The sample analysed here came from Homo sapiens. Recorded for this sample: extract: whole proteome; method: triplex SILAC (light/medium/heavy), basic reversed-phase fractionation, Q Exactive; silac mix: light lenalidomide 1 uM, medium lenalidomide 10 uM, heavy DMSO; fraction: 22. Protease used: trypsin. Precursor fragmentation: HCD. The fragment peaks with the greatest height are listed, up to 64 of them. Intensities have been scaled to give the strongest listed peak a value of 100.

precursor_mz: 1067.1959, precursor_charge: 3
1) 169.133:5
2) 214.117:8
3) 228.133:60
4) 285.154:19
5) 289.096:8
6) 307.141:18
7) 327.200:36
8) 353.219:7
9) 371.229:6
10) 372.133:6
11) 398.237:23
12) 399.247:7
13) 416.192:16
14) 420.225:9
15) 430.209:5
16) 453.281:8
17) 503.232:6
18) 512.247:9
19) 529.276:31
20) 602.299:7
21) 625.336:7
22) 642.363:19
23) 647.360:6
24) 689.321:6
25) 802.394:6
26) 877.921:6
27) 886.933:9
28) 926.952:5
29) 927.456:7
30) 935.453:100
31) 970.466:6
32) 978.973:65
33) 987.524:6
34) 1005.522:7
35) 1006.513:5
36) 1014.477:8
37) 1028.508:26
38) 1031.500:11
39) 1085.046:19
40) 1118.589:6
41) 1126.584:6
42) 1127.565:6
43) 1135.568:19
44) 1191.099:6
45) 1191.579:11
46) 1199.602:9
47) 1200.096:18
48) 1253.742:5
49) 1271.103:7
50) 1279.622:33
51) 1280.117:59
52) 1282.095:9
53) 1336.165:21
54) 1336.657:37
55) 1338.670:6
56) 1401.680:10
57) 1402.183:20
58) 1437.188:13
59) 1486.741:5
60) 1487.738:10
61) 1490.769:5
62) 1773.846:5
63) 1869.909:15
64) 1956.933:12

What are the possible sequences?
{"INVAMIC[+57.0215]QTLVSPPEGNQEISRDNILC[+57.0215]K": "very strong"}

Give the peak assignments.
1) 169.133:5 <n/a>
2) 214.117:8 <internal NV>
3) 228.133:60 <b2>
4) 285.154:19 <internal NVA>
5) 289.096:8 <internal C[+57.0215]Q>
6) 307.141:18 <y2>
7) 327.200:36 <b3>
8) 353.219:7 <n/a>
9) 371.229:6 <n/a>
10) 372.133:6 <n/a>
11) 398.237:23 <b4>
12) 399.247:7 <n/a>
13) 416.192:16 <internal NVAM>
14) 420.225:9 <y3>
15) 430.209:5 <n/a>
16) 453.281:8 <n/a>
17) 503.232:6 <n/a>
18) 512.247:9 <b5-NH3>
19) 529.276:31 <b5>
20) 602.299:7 <n/a>
21) 625.336:7 <b6-NH3>
22) 642.363:19 <b6>
23) 647.360:6 <y5>
24) 689.321:6 <n/a>
25) 802.394:6 <b7>
26) 877.921:6 <y15-H2O²⁺>
27) 886.933:9 <y15²⁺>
28) 926.952:5 <y16-NH3²⁺>
29) 927.456:7 <y16-NH3²⁺ 13C>
30) 935.453:100 <y16²⁺>
31) 970.466:6 <y17-NH3²⁺>
32) 978.973:65 <y17²⁺>
33) 987.524:6 <n/a>
34) 1005.522:7 <y8>
35) 1006.513:5 <n/a>
36) 1014.477:8 <b9-NH3>
37) 1028.508:26 <y18²⁺>
38) 1031.500:11 <b9>
39) 1085.046:19 <y19²⁺>
40) 1118.589:6 <y9>
41) 1126.584:6 <b10-H2O>
42) 1127.565:6 <b10-NH3>
43) 1135.568:19 <y20²⁺>
44) 1191.099:6 <y21-NH3²⁺>
45) 1191.579:11 <n/a>
46) 1199.602:9 <y21²⁺>
47) 1200.096:18 <y21²⁺ 13C>
48) 1253.742:5 <n/a>
49) 1271.103:7 <y22-NH3²⁺>
50) 1279.622:33 <y22²⁺>
51) 1280.117:59 <y22²⁺ 13C>
52) 1282.095:9 <n/a>
53) 1336.165:21 <y23²⁺>
54) 1336.657:37 <y23²⁺ 13C>
55) 1338.670:6 <n/a>
56) 1401.680:10 <y24²⁺>
57) 1402.183:20 <y24²⁺ 13C>
58) 1437.188:13 <y25²⁺>
59) 1486.741:5 <y26²⁺>
60) 1487.738:10 <n/a>
61) 1490.769:5 <n/a>
62) 1773.846:5 <n/a>
63) 1869.909:15 <y16>
64) 1956.933:12 <y17>

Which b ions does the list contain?
b2, b3, b4, b5, b6, b7 and b9.

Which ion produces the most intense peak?
The m/z 935.453 peak is y16²⁺, meaning the last 16 residues (PPEGNQEISRDNILCK), charge 2+.